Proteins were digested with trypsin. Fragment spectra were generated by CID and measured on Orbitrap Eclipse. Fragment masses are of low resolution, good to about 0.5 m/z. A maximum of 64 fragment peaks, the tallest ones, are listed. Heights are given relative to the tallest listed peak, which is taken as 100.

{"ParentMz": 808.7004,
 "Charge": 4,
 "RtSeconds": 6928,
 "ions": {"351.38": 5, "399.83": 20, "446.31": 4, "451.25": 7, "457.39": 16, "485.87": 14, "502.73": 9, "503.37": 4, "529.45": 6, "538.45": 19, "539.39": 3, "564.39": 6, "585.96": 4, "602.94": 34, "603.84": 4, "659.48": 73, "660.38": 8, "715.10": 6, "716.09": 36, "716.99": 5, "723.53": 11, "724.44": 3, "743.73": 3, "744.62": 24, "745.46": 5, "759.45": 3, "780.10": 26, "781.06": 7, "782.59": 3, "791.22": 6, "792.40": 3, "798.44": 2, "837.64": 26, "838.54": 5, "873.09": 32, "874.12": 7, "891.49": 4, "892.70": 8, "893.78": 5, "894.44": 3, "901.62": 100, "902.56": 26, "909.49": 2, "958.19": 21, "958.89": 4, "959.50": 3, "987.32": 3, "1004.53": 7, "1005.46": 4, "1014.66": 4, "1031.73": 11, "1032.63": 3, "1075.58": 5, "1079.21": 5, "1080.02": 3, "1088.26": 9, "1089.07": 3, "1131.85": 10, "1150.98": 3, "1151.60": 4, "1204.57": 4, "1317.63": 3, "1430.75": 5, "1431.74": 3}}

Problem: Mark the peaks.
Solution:
  451.25 y1 +K(tmtpro)
  351.38 y3^2 +HL
  798.44 y4 +P
  399.83 y4^2
  457.39 y5^2 +D
  485.87 y6^2 +G
  585.96 y8^2 +LS
  723.53 y10^2 +QM(ox)
  873.09 y13^2 +ADL
  901.62 y14^2 +G
  1014.66 y16^2 +IL
  891.49 b6
  1004.53 b7 +L
  502.73 b7^2
  1075.58 b8 +A
  538.45 b8^2
  1204.57 b9 +E
  602.94 b9^2
  1430.75 b11 +IL
  716.09 b11^2
  744.62 b12^2 +G
  1031.73 b17^2
  1088.26 b18^2 +L
  1131.85 b19^2 +S
  892.70 y14-H2O^2
  659.48 y9^2 or b10^2
  780.10 b13^2 or y11^2
  837.64 y12^2 or b14^2
  958.19 y15^2 or b16^2
  1005.46 b7+i
  1431.74 b11+i

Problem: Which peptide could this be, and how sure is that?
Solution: (tmtpro)-VTSEVALAEILGADLQM(ox)LSGDPHLK(tmtpro)
Confidence: high, 99%

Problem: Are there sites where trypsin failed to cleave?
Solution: No, none.

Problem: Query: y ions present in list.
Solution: y1, y3, y4, y5, y6, y8, y10, y13, y14 and y16.

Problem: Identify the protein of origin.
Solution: Retinol-binding protein 3 (RBP3, P10745), residues 975 to 999.

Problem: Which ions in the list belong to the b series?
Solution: b6, b7, b8, b9, b11, b12, b17, b18 and b19.